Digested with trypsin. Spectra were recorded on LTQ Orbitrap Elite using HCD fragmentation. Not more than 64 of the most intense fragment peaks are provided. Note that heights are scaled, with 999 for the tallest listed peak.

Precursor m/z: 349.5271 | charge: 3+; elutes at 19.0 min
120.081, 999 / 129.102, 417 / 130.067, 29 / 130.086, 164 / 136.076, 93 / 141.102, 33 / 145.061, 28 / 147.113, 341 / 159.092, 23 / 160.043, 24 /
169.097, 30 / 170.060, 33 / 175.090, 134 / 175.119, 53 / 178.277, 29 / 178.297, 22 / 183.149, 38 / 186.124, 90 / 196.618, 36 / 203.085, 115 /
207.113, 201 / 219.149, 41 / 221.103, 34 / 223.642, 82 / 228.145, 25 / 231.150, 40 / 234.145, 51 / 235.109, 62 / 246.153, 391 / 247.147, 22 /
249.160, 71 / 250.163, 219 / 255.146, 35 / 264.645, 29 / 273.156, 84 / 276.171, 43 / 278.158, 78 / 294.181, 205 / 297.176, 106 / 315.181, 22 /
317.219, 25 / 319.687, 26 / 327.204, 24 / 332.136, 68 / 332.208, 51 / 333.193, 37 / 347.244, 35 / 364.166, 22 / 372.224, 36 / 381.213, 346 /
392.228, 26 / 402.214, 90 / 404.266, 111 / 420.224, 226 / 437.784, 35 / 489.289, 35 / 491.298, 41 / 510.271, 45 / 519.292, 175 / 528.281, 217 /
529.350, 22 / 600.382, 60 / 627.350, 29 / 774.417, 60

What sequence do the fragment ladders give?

The precursor appears at m/z 349.5271 with charge 3+; its neutral mass is 1045.559 Da.

y ions in order from the C-terminus, measured from water plus a proton (19.018):
y1 147.113: +128.095 = K
y2 294.181: +147.068 = F
y3 381.213: +87.032 = S
y4 528.281: +147.068 = F
y5 627.350: +99.069 = V
y6 774.417: +147.067 = F
Spacing between the final y ion and MH+: 272.15 = a gap, left open

b ladder from the N-terminus, baseline proton = 1.007:
b2 145.061: +144.054 = a gap (could be G + S, in either order)
b3 273.156: +128.095 = K
b4 420.224: +147.068 = F
b5 519.292: +99.068 = V

Putting the steps together: (144.054 Da)KFVFSFK. This is not a full sequence.

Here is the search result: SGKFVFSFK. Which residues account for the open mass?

Gap 144.054 -> SG (144.053)
Calculated mass 1045.560 Da; observed 1045.559 Da.

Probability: 99%
Annotated peaks: 120.081 -> F immonium | 129.102 -> y1-H2O | 130.086 -> y1-NH3 | 145.061 -> b2 | 147.113 -> y1 | 186.124 -> int(GK) | 207.113 -> int(FS-CO) | 235.109 -> int(FS) | 255.146 -> b3-H2O | 264.645 -> y4++ | 273.156 -> b3 | 276.171 -> y2-H2O | 294.181 -> y2 | 333.193 -> int(GKF) | 381.213 -> y3 | 392.228 -> a4 | 402.214 -> b4-H2O | 420.224 -> b4 | 491.298 -> a5 | 510.271 -> y4-H2O | 519.292 -> b5 | 528.281 -> y4 | 627.350 -> y5 | 774.417 -> y6